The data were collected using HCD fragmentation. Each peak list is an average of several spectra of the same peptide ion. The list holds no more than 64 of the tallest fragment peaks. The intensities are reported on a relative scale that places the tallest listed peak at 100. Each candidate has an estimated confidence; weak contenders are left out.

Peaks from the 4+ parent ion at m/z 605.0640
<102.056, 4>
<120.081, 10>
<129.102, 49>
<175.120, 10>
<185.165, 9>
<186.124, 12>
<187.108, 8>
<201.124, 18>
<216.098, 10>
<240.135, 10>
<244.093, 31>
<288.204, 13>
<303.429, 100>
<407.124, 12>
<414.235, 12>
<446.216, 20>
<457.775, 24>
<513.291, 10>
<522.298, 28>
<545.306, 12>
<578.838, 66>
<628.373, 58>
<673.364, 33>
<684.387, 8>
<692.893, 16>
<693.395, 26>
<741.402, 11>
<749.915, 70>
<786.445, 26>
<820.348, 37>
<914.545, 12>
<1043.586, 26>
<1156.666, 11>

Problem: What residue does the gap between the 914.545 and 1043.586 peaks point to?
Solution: They sit 129.041 apart, and that matches glutamate (E) (residue mass 129.043).

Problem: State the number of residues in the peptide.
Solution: 21 amino acid residues.

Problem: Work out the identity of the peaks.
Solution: 175.120 y1, 288.204 y2, 545.306 y4, 673.364 y5, 786.445 y6, 914.545 y7, 457.775 y7++, 1043.586 y8, 522.298 y8++, 1156.666 y9, 578.838 y9++, 628.373 y10++, 692.893 y11++, 749.915 y12++, 186.124 b2, 414.235 b4, 820.348 b8, 513.291 y8-H2O++, 684.387 y11-NH3++, 741.402 y12-NH3++, 216.098 internal-NE-CO, 244.093 internal-NE, 407.124 internal-GSM[+15.9949]D, 102.056 E immonium, 693.395 y11++ isotope

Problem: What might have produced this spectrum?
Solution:
- GKDLGSM[+15.9949]DVNEVIEKLQQEIR (confidence 0.99)